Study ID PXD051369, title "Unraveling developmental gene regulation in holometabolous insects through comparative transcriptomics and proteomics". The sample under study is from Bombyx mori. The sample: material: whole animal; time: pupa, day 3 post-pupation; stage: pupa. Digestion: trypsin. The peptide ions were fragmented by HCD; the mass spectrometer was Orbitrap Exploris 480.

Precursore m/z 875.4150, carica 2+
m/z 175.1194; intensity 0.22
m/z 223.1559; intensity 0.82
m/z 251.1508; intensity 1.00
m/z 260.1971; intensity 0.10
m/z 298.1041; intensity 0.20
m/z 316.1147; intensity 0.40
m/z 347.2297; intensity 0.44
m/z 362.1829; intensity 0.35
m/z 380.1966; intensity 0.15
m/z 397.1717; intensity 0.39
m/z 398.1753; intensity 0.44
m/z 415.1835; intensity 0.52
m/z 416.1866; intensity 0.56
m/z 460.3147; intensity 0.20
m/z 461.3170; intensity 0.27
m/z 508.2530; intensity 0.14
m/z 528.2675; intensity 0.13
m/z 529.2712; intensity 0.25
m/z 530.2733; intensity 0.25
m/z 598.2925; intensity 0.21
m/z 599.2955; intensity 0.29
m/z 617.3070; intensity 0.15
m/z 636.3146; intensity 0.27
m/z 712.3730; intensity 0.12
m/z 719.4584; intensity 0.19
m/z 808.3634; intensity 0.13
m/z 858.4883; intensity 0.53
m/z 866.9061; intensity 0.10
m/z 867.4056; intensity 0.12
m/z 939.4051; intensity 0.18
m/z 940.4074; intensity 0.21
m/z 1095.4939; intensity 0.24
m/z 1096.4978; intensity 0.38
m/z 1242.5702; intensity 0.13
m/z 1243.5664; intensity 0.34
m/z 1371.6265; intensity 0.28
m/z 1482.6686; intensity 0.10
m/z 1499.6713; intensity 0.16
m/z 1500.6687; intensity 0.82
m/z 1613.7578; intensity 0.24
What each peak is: 175.12: y1 +R | 636.31: y6 | 808.36: y8 +GD | 939.41: y9 +M | 1095.49: y11 +GV | 1242.57: y12 +F | 1499.67: y14 +EQ | 251.15: b2 +HL | 380.20: b3 +E | 508.25: b4 +Q | 362.18: b3-H2O | 1096.50: b10-H2O | 223.16: a2 | 940.41: y9 isotope
Best hit: HLEQFGVMGDSATAMR (probable, 90%)
Error: +10.3 ppm | Cleavages seen: 8 of 15 | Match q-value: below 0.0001